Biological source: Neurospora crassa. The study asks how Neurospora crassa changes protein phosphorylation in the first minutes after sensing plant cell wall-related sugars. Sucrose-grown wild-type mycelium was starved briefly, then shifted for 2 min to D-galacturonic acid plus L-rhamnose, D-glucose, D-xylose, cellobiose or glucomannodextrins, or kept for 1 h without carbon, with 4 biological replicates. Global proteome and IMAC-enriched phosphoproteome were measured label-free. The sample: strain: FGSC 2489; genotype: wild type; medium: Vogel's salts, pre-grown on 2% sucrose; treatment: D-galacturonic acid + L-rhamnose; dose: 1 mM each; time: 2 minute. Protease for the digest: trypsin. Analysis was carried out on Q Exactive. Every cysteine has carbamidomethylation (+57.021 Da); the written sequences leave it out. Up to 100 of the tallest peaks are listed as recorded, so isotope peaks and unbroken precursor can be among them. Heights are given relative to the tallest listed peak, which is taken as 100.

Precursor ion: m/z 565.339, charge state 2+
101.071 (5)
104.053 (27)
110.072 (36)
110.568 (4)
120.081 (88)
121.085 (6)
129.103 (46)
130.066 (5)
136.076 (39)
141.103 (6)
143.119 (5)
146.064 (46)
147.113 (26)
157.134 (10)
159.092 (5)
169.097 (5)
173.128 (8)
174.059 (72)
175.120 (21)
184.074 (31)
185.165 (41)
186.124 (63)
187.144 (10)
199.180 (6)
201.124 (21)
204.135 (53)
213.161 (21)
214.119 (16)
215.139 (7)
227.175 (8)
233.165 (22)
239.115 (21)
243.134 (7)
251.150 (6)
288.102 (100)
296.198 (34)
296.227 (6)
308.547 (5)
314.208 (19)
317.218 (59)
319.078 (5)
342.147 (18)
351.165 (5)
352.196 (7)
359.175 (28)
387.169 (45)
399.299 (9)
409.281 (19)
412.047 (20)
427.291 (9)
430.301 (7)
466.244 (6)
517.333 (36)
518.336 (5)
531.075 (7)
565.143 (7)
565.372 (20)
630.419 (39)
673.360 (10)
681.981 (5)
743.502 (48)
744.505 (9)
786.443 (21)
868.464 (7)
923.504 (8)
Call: [Acetyl]-MNVLISILGK
Confidence: 99%
Monoisotopic mass: 1128.6577 Da | Share of listed intensity explained: 63% | Protein: DUF4112 domain-containing protein (NCU07888, Q7SB06) | Observed mass: 1128.663 Da | Order not fixed by the main ion series: none
Peaks accounted for: imm. M 104.053 | y1-H2O 129.103 | a1 146.064 | y1 147.113 | IS-CO internal 173.128 | b1 174.059 | VL-CO internal 185.165 | y2-H2O 186.124 | LI-CO internal 199.180 | IS internal 201.124 | y2 204.135 | VL internal 213.161 | NV internal 214.119 | LI internal 227.175 | b2 288.102 | LIS-H2O internal 296.198 | LIS internal 314.208 | y3 317.218 | a3 359.175 | b3 387.169 | LISI internal 427.291 | y4 430.301 | y5 517.333 | y5 iso1 518.336 | y6 630.419 | y7 743.502 | y7 iso1 744.505